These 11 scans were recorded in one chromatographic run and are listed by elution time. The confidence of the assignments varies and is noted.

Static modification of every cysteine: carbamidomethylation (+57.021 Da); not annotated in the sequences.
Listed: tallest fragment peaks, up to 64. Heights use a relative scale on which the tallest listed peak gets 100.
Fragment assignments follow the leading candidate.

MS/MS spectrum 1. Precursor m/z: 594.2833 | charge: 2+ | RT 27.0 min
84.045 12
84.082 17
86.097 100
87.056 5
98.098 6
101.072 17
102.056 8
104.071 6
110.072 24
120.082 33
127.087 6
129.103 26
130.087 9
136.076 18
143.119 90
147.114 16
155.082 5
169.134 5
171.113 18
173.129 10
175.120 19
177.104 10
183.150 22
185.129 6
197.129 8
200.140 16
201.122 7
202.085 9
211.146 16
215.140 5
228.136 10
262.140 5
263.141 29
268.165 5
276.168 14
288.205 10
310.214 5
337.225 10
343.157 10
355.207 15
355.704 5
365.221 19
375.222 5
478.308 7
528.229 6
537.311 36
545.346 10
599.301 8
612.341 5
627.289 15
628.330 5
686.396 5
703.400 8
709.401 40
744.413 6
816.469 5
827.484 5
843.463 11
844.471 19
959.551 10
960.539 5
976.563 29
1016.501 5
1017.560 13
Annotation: none made
Sequence: unidentified

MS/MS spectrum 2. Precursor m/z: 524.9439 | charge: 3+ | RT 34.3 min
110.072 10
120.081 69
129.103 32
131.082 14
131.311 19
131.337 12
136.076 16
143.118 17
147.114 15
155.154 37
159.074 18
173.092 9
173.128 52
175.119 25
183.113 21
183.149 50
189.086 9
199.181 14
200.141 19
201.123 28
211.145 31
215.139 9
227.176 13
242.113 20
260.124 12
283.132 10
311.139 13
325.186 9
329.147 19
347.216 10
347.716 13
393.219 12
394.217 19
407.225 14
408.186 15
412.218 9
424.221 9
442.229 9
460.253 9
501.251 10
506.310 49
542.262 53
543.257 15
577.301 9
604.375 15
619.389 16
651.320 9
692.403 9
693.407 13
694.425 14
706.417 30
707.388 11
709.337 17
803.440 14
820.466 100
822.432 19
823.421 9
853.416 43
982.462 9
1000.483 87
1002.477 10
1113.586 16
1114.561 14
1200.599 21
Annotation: none made
Sequence: no peptide assigned

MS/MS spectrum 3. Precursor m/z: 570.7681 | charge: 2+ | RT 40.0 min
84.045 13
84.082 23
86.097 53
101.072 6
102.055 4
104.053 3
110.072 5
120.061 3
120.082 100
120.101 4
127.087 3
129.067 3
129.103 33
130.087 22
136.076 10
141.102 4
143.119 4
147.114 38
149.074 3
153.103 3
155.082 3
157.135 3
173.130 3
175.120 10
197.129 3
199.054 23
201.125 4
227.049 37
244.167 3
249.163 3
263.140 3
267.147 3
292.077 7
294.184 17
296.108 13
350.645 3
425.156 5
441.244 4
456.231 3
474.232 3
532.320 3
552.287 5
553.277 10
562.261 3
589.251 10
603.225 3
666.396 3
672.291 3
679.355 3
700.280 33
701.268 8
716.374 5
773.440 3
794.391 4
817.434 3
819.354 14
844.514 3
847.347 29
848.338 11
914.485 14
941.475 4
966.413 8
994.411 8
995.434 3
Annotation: none made
Sequence: unidentified

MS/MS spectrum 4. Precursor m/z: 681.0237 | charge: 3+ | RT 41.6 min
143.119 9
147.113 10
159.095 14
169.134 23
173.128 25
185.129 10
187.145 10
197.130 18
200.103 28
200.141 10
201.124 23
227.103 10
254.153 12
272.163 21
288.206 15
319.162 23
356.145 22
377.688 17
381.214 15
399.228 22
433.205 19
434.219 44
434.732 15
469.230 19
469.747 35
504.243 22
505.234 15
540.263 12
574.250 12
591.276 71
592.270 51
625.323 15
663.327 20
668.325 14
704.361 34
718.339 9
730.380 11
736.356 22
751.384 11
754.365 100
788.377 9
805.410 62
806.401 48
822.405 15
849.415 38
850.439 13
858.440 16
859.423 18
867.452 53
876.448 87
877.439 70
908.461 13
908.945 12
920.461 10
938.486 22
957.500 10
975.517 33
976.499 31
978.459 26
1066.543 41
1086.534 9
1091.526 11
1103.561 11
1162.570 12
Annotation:
147.113  y1
319.162  y3
433.205  y4
504.243  y5
591.276  y6
704.361  y7
805.410  y8
876.448  y9
975.517  y10
1103.561  y11
197.130  b2
399.228  b4
625.323  b6
754.365  b7
867.452  b8
938.486  b9
1066.543  b10
574.250  y6-NH3
788.377  y8-NH3
858.440  y9-H2O
859.423  y9-NH3
957.500  y10-H2O
1086.534  y11-NH3
381.214  b4-H2O
736.356  b7-H2O
169.134  a2
173.128  internal-VT-CO
185.129  internal-IA
200.103  internal-AQ
201.124  internal-VT
227.103  internal-PE
254.153  internal-VAT-H2O
272.163  internal-VAT
356.145  internal-PEE
469.230  internal-PEEI
668.325  internal-PEEIAQ
Sequence: PVTTPEEIAQVATISANGDK
How sure: probable
Formula: C87H145N23O33; Bonds covered: 15 of 19

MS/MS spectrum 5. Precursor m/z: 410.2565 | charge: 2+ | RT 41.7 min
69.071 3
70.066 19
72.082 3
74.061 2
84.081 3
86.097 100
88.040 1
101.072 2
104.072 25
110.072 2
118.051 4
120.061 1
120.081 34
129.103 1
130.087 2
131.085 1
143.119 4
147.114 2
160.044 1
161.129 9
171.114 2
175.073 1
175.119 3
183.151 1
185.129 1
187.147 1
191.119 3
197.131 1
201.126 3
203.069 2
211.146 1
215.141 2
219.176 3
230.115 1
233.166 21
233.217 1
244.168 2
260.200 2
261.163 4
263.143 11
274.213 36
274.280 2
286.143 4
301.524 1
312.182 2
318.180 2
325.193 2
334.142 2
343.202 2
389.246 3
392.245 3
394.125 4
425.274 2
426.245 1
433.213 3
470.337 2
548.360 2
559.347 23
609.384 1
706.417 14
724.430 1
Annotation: none made
Sequence: no peptide assigned

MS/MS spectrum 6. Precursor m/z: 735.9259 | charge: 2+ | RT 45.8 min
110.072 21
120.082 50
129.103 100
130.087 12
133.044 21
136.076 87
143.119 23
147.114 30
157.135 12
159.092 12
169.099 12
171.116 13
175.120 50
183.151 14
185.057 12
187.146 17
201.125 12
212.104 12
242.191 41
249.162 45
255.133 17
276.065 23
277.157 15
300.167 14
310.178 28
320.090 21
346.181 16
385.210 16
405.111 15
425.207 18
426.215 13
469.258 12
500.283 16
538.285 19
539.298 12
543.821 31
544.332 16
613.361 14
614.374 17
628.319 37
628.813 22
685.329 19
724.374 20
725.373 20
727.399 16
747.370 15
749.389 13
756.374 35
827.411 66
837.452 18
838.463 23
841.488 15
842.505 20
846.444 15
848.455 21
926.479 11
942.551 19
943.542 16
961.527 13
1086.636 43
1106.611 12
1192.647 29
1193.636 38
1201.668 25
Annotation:
175.120  y1
1201.668  y9
727.399  prec-NH3++
133.044  imm(C(cam))
Sequence: LRELQLRNCLR
How sure: outside chance

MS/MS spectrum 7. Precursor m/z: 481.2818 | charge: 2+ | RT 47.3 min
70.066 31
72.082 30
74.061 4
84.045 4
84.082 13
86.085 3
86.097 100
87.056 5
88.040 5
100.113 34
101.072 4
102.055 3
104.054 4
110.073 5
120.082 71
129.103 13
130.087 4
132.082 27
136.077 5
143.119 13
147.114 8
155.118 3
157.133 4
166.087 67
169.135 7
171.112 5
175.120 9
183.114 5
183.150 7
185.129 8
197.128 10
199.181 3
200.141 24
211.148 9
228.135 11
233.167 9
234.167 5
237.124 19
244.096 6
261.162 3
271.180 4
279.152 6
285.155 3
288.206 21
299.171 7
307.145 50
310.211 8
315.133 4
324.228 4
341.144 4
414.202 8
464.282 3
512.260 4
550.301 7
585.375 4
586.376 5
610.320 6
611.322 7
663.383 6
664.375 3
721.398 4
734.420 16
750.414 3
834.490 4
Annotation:
175.120  y1
288.206  y2
550.301  y4
663.383  y5
734.420  y6
228.135  b2
299.171  b3
87.056  a1
200.141  a2
271.180  a3
86.097  imm(L/I)
88.040  imm(D)
120.082  imm(F)
Sequence: NLAIFDLR
How sure: probable
Formula: C44H72N12O12; Bonds covered: 5 of 7

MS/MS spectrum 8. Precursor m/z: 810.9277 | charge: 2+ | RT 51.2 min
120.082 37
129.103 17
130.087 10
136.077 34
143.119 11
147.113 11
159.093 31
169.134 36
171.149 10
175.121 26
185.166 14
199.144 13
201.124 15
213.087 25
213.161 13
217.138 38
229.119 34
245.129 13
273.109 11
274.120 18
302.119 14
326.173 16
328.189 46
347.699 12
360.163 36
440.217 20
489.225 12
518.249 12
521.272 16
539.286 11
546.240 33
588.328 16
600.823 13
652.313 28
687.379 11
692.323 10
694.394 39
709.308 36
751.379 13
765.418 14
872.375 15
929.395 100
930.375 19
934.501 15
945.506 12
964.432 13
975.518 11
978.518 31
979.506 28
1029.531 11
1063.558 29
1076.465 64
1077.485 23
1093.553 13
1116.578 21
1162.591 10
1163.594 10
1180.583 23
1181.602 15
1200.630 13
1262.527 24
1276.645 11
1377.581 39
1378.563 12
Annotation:
147.113  y1
521.272  y4
652.313  y5
751.379  y6
979.506  y8
1093.553  y9
1180.583  y10
229.119  b2
328.189  b3
129.103  y1-H2O
130.087  y1-NH3
1116.578  y10-CH4SO
1276.645  y11-NH3
201.124  a2
Sequence: LDVLSNDLVMNM[Oxidation]LK
How sure: probable
Runners-up: LDVLSNDLVM[Oxidation]NMLK [outside chance]
Same sequence; the site is what is uncertain.
Formula: C69H121N17O23S2; Bonds covered: 9 of 13
Probable co-eluting peptide: IMDWFGYYGGPCR, 2+, precursor 811.36. Ions: y1 175.121, b3 360.163, y4 489.225, b4 546.240, y6 709.308, y7 872.375, y8 929.395, b8 1076.465, y11 1377.581

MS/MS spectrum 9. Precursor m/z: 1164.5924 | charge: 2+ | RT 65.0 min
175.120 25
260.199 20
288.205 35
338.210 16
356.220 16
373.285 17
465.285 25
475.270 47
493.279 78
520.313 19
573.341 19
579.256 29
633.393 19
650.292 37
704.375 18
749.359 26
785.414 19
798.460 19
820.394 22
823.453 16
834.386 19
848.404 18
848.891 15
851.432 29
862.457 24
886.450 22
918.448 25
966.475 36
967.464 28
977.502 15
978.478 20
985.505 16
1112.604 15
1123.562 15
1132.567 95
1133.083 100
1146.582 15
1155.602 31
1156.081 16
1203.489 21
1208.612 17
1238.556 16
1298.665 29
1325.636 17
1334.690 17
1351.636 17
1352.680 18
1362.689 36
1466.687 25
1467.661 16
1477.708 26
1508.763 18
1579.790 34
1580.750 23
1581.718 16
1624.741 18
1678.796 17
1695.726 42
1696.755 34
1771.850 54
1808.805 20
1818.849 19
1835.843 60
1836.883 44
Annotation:
175.120  y1
288.205  y2
573.341  y5
785.414  y7
886.450  y8
1508.763  y13
1579.790  y14
579.256  b5
650.292  b6
749.359  b7
820.394  b8
967.464  b9
1325.636  b12-H2O
1155.602  prec-H2O++
1156.081  prec-NH3++
Sequence: [Acetyl]-AEAHQAVAFQFTVTPDGIDLR
How sure: secure
Formula: C104H158N28O33; Bonds covered: 10 of 20

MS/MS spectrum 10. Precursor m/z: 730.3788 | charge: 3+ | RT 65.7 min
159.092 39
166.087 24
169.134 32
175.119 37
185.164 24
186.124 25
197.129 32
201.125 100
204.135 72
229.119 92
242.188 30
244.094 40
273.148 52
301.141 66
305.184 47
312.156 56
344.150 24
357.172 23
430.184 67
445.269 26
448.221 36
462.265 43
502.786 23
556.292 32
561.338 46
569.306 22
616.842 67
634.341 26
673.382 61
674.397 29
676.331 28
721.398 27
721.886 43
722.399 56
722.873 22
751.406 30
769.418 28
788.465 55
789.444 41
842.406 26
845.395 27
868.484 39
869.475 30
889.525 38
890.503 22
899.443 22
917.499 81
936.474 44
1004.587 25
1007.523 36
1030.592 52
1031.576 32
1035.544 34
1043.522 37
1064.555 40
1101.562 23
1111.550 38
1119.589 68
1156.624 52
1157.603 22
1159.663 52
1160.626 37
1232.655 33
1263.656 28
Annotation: none made
Sequence: none found

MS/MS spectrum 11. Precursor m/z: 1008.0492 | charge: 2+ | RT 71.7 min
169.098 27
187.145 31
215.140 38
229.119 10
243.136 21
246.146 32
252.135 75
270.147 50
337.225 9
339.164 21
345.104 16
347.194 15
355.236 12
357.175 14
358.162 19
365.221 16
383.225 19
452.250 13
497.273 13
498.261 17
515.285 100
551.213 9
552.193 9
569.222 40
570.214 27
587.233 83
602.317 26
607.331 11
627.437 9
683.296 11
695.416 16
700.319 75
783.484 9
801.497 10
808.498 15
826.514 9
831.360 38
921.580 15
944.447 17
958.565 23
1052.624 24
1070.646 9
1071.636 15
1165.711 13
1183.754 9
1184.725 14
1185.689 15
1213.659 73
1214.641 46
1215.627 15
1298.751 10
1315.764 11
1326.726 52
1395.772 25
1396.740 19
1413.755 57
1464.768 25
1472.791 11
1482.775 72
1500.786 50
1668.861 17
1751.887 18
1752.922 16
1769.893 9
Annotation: none made
Sequence: unidentified

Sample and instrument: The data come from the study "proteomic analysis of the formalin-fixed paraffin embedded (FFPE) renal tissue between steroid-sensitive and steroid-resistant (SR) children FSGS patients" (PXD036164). The sample derives from Homo sapiens. Pediatric focal segmental glomerulosclerosis patients were compared by steroid response to find proteins and pathways linked to steroid resistance. Formalin-fixed paraffin-embedded renal biopsies from steroid-sensitive and steroid-resistant patients were profiled by label-free LC-MS/MS proteomics. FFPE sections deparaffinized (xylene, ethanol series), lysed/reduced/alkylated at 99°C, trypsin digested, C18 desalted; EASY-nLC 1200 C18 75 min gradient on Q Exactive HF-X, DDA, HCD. The sample: material: kidney biopsy, formalin-fixed paraffin-embedded; clinical group: focal segmental glomerulosclerosis (children). Proteolytic enzyme: trypsin. How were the ions fragmented? By HCD.